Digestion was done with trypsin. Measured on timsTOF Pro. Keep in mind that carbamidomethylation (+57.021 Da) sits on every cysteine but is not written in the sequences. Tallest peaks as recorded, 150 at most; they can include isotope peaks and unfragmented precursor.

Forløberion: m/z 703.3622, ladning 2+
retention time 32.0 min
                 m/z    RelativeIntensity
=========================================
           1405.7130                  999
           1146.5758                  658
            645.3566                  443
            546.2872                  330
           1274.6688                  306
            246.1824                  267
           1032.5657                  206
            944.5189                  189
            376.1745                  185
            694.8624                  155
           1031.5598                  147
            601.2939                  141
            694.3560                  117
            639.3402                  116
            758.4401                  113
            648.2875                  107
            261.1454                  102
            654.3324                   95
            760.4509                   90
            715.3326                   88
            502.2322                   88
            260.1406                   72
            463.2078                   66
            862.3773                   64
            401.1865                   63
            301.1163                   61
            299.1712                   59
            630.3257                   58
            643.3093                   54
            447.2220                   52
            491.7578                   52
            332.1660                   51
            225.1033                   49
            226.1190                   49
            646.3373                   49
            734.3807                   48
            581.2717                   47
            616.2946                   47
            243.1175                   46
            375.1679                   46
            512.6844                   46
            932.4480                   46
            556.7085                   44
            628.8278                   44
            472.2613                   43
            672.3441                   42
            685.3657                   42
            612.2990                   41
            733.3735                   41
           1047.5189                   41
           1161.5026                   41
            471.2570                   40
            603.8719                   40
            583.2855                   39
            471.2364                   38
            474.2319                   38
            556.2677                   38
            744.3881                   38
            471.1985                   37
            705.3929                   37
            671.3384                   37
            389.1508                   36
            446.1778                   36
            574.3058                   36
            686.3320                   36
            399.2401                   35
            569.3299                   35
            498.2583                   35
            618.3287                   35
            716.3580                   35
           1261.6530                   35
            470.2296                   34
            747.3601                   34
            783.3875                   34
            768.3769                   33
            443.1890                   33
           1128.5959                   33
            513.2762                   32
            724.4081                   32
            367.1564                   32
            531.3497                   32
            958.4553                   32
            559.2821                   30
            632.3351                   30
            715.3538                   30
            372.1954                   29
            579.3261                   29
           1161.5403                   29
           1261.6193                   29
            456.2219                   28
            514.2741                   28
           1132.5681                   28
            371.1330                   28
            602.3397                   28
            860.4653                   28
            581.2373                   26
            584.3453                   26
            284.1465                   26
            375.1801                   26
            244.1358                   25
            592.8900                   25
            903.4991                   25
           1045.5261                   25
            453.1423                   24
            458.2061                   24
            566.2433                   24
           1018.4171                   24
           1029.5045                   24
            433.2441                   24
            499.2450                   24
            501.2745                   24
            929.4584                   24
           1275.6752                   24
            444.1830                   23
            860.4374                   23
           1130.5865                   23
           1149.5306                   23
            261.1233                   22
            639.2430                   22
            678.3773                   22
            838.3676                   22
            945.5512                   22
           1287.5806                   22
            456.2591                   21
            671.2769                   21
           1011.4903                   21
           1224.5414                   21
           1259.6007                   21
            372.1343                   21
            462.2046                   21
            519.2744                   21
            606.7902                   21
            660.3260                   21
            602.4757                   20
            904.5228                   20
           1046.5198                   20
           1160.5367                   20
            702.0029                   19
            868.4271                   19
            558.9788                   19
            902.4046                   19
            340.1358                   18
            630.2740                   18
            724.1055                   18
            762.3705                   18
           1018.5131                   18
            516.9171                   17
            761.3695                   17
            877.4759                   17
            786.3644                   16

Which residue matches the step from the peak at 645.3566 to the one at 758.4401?
Gap 113.0835: leucine or isoleucine (L/I), residue mass 113.0841.

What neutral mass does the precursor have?
From (m/z − 1.00728) × 2 we get 1404.710 Da.

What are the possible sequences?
{"MKN[Deamidated]SWLVNADVK": 0.99}

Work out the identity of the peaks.
246.18  y2
546.29  y5
645.36  y6
758.44  y7
944.52  y8
1031.56  y9
1146.58  y10
1274.67  y11
260.14  b2
375.17  b3
462.20  b4
648.29  b5
761.37  b6
860.44  b7
1045.53  b9
1160.54  b10
1259.60  b11
628.83  y11-H2O 2+
243.12  b2-NH3
444.18  b4-H2O
630.27  b5-H2O
733.37  a6
694.36  precursor-H2O 2+
1405.71  precursor
301.12  internal-NAD
399.24  internal-WLV
502.23  internal-N[Deamidated]SWL
694.86  precursor-H2O 2+ iso1
1275.68  y11 iso1

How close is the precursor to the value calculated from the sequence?
That is an error of +1.9 ppm, since the calculated m/z is 703.3608.

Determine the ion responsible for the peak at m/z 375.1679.
You are looking at b3 at m/z 375.1679, which corresponds to the first 3 residues (MKN), charge 1+.